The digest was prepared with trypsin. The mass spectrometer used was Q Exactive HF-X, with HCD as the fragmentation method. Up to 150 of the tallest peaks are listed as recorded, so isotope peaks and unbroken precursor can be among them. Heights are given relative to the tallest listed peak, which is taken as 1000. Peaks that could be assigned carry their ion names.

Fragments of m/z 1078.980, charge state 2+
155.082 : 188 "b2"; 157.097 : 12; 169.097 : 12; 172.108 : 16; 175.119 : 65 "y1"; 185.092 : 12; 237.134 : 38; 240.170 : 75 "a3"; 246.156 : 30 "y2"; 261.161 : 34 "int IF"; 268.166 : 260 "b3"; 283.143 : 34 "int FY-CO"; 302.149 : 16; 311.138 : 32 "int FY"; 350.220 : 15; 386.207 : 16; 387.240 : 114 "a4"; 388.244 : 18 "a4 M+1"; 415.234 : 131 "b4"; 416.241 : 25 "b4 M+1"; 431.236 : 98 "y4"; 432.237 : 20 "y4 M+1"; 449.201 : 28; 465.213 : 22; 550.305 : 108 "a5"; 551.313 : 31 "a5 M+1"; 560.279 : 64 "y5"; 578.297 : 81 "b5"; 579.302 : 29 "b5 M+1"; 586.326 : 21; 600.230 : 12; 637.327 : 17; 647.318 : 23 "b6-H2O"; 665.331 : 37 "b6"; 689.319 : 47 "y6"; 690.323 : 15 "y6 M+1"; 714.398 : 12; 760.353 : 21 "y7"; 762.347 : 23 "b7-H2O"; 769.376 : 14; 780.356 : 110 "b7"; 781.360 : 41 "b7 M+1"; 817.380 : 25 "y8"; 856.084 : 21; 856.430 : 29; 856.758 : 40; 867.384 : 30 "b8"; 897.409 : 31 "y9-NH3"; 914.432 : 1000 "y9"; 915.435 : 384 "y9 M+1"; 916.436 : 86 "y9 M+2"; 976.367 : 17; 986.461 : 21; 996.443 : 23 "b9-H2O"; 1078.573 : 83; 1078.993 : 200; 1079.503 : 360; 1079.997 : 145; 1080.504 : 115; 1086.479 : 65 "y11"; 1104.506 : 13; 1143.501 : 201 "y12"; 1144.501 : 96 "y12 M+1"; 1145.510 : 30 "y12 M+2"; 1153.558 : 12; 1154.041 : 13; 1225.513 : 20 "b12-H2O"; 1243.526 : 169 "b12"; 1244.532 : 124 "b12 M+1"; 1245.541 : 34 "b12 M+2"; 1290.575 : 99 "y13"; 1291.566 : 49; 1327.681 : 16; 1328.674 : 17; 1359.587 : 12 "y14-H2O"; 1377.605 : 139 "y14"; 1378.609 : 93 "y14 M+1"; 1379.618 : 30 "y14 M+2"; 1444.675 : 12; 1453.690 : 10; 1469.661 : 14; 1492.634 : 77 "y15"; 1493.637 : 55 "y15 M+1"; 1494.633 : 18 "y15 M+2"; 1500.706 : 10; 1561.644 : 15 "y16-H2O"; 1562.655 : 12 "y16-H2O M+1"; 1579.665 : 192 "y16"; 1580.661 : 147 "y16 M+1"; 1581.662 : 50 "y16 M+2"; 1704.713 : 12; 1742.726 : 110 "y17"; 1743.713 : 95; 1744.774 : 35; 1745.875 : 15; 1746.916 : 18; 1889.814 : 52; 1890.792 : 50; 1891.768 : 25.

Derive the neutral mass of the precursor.
2155.945 Da, obtained as 2 × (m/z − 1.00728).

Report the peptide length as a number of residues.
Residue count: 21.

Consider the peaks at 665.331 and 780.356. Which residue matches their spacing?
Gap of 115.025 observed, consistent with residue mass 115.027 for aspartate (D).

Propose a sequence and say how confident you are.
PGIFYSDSFGGDPGAEEGQAR, probability 99%

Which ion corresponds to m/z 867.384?
m/z: 867.384 | Ion: b8 | Description: the first 8 residues (PGIFYSDS), charge 1+

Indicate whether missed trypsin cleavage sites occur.
No missed cleavages.

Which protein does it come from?
DNA replication licensing factor MCM5 (Mcm5, P49718), residues 7 to 27.